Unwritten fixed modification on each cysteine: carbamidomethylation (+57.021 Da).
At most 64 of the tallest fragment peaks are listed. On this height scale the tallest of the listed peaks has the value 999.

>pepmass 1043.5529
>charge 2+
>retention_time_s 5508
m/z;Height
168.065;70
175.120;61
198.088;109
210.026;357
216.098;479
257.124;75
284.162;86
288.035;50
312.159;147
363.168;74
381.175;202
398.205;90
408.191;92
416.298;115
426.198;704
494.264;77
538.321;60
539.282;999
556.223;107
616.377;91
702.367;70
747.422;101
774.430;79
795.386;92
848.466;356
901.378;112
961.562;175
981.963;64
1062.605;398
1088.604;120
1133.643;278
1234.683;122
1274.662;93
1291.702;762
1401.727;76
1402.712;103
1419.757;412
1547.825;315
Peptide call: (pyro)-QVTNLQQGTATLTMAEIRK, confident
Modifications: cyclisation to pyroglutamate on the N-terminus | Monoisotopic mass: 2085.0888 Da | Intensity explained: 77% | Backbone bonds with an ion: 13 of 18 | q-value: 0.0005 | Organism: Salmo salar | Neutral mass: 2085.091 Da
Annotation: 416.298 [y3 +IRK]; 616.377 [y5 +AE]; 747.422 [y6 +M]; 848.466 [y7 +T]; 961.562 [y8 +L]; 1062.605 [y9 +T]; 1133.643 [y10 +A]; 1234.683 [y11 +T]; 1291.702 [y12 +G]; 1419.757 [y13 +Q]; 1547.825 [y14 +Q]; 312.159 [b3 +(pyro)-QVT]; 426.198 [b4 +N]; 539.282 [b5 +L]; 1274.662 [y12-NH3]; 408.191 [b4-H2O]; 284.162 [a3]; 398.205 [a4]; 198.088 [TN-H2O internal]; 216.098 [TN internal]; 257.124 [QQ internal]

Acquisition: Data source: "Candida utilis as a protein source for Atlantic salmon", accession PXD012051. The sample analysed here came from Salmo salar. Sample details: material: blood plasma. Protein cleavage by trypsin. MS/MS acquired on Q Exactive.